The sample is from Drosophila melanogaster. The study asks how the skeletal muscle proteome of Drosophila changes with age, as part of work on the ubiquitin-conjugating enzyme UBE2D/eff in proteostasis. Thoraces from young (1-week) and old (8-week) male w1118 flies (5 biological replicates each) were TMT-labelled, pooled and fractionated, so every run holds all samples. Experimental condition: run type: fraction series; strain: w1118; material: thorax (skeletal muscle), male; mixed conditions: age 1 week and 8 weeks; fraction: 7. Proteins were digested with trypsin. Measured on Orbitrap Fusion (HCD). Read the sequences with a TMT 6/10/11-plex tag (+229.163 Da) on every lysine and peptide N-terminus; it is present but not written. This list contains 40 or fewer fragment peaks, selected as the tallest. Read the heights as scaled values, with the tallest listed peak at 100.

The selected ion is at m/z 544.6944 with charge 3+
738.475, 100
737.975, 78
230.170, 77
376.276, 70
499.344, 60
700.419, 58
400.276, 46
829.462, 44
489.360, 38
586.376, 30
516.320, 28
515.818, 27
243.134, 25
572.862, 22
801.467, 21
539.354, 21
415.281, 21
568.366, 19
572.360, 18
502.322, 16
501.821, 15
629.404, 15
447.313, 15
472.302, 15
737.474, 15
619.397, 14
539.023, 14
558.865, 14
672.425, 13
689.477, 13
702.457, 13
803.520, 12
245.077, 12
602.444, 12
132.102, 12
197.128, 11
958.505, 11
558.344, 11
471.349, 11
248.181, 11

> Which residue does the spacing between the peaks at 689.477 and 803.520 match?
Here the gap is 114.043, a match for asparagine (N) with its residue mass of 114.043.

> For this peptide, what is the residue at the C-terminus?
The residue is lysine (K).

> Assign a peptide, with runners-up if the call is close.
KLENSLLK
ID confidence: very strong, 99%
Other possibilities: n/a

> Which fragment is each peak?
whole tag = 230.170, y1 = 376.276, b3 2+ = 415.281, y2-H2O = 471.349, b4 2+ = 472.302, y2 = 489.360, b5 2+ = 515.818, b5 2+ 13C = 516.320, parent-NH3 3+ = 539.023, parent-NH3 3+ 13C = 539.354, b6 2+ = 572.360, b6 2+ 13C = 572.862, y3 = 602.444, y4 = 689.477, y5 = 803.520

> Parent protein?
LD27322p (Dmel\CG6005, Q9VE12), residues 85 to 92.

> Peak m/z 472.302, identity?
The signal at m/z 472.302 corresponds to b4 2+, namely the first 4 residues (KLEN), charge 2+.